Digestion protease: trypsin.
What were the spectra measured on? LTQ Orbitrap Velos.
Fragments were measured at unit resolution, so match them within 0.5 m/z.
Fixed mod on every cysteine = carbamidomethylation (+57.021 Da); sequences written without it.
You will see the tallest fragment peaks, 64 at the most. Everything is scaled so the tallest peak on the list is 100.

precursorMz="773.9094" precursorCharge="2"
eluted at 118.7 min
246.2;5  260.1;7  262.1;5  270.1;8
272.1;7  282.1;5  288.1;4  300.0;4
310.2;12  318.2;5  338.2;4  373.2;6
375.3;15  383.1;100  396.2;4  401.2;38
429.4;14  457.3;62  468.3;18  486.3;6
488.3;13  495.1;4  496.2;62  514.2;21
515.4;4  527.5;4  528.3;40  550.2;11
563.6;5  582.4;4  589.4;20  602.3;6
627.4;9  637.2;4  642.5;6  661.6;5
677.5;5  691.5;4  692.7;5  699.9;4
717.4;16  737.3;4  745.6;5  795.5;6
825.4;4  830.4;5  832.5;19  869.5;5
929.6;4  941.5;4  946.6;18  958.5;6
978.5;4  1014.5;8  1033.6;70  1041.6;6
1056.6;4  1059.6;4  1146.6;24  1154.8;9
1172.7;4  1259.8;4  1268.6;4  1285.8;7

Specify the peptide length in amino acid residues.
Its length is 15 residues.

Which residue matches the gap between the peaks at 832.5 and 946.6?
Gap 114.1: asparagine (N), residue mass 114.0.

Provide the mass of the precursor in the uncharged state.
1545.804 Da [(m/z − 1.00728) × 2].

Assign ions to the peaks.
262.1 y2, 375.3 y3, 488.3 y4, 589.4 y5, 717.4 y7, 832.5 y8, 946.6 y9, 1033.6 y10, 1146.6 y11, 1259.8 y12, 745.6 y14^2+, 288.1 b3, 401.2 b4, 514.2 b5, 830.4 b8, 958.5 b10, 1059.6 b11, 1172.7 b12, 1285.8 b13, 642.5 y6-H2O, 929.6 y9-NH3, 270.1 b3-H2O, 383.1 b4-H2O, 496.2 b5-H2O, 869.5 b9-H2O, 941.5 b10-NH3, 1041.6 b11-H2O, 1268.6 b13-NH3, 260.1 a3, 373.2 a4, 486.3 a5, 515.4 b5 13C

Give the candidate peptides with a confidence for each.
- GETIISNDGATILSR - 99%

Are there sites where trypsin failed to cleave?
None were missed.

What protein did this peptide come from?
T-complex protein 1 subunit delta (CGC21_34315, A0A3S7WWK8), residues 66 to 80; number of other genes with the same peptide: 3.

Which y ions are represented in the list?
y2, y3, y4, y5, y7, y8, y9, y10, y11, y12 and y14.